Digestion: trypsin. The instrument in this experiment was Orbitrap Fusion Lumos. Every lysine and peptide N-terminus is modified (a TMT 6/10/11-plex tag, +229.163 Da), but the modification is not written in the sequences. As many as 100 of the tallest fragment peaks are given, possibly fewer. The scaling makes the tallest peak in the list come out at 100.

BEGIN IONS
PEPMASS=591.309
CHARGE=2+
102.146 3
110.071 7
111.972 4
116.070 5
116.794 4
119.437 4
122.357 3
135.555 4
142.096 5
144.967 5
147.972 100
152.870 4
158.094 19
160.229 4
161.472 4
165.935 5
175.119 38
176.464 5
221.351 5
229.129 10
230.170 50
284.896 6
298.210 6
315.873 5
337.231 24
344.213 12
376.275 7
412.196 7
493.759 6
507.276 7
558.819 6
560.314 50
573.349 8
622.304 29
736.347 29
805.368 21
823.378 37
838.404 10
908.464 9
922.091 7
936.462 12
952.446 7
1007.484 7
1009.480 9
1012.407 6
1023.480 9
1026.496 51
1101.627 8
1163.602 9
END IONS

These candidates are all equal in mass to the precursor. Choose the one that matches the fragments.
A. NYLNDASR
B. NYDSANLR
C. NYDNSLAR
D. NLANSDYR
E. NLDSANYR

Option C. Match counts for b and y ions: 5 for A, 7 for B, 9 for C, 4 for D and 4 for E.

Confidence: almost certain, 99%
Peak annotations: y5 at 560.314, cleaved tag at 230.170, y1 at 175.119, b5 at 823.378, b3 at 622.304, b4 at 736.347, b5-18 at 805.368, y1-17 at 158.094, b6 at 936.462, b1 at 344.213, y2-17 at 229.129, y7 at 838.404, a6 at 908.464, b2 at 507.276